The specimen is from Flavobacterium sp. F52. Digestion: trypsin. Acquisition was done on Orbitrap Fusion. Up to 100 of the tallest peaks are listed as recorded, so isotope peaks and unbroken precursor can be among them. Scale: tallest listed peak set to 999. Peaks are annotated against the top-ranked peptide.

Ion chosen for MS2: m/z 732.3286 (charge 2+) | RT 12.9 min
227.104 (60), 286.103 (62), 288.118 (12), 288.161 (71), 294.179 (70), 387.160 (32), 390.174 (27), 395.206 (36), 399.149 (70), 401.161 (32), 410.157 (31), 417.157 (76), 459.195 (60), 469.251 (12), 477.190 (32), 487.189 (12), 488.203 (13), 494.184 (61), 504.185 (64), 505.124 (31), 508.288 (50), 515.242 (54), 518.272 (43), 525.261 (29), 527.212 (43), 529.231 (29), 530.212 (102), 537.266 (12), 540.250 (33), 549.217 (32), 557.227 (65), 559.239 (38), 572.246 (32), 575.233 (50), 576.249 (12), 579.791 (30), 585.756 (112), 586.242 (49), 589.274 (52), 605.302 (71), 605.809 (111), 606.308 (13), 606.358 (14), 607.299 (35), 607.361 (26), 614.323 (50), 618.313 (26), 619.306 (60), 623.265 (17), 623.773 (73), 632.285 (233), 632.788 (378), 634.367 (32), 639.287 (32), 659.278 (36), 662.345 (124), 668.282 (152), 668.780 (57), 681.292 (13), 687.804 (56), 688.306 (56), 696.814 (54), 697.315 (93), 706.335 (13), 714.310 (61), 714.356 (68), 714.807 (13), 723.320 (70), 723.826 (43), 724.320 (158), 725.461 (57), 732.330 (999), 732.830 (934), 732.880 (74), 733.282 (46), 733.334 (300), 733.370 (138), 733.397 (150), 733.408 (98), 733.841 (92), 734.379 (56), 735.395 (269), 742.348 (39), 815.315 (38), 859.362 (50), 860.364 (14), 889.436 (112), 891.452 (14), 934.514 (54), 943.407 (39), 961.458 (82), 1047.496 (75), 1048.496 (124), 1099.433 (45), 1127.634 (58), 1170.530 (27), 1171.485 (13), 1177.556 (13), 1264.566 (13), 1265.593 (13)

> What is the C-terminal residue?
Lysine, symbol K.

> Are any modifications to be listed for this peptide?
No, none to report.

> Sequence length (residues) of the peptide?
13 residues in total.

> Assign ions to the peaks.
y2 = 294.18 | y4 = 518.27 | y5 = 605.30 | y6 = 742.35 | y7 = 889.44 | y9 = 1047.50 | y11 2+ = 632.29 | y12 2+ = 696.81 | b3 = 288.12 | b4 = 417.16 | b5 = 504.19 | b6 = 575.23 | b8 = 859.36 | b11 2+ = 585.76 | b12 2+ = 659.28 | y9-H2O 2+ = 515.24 | y11-NH3 2+ = 623.77 | y12-H2O 2+ = 687.80 | y12-NH3 2+ = 688.31 | b4-H2O = 399.15 | b6-H2O = 557.23 | parent-H2O 2+ = 723.32 | parent 2+ = 732.33 | int(FHSS) = 459.20 | y5 13C = 606.31 | parent-H2O 2+ 13C = 723.83 | parent 2+ 13C = 732.83 | parent 2+ 13C2 = 733.33 | b8 13C = 860.36

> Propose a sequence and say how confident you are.
AESESAFHSSHFK - confident

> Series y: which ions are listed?
y2, y4, y5, y6, y7, y9, y11 and y12.